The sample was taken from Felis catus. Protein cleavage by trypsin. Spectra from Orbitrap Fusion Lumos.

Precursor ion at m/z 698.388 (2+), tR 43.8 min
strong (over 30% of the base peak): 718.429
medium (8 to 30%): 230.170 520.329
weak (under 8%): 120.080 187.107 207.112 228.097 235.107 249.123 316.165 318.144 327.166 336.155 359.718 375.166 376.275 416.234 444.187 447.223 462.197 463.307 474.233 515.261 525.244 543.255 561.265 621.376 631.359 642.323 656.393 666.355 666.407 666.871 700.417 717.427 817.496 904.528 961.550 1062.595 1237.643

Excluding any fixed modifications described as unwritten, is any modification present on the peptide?
Yes, modified as follows: a TMT 6/10/11-plex tag on K12.

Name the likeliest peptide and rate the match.
VSFTGSVPTGSK(tmt)
Confidence: 0.99

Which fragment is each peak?
- immonium F, 120.080
- b2, 187.107
- int. SF-CO, 207.112
- intact tag, 230.170
- int. SF, 235.107
- int. FT, 249.123
- b3-H2O, 316.165
- int. SFT-H2O, 318.144
- int. SFT, 336.155
- y1, 376.275
- y2, 463.307
- b5-H2O, 474.233
- y3, 520.329
- b6-H2O, 561.265
- y4, 621.376
- y5-H2O, 700.417
- y5, 718.429
- y6, 817.496
- y7, 904.528
- y8, 961.550
- y9, 1062.595

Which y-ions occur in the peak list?
y1, y2, y3, y4, y5, y6, y7, y8 and y9.

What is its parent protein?
Aldehyde dehydrogenase domain-containing protein (ALDH9A1, A0ABI7W1L9), residues 207 to 218.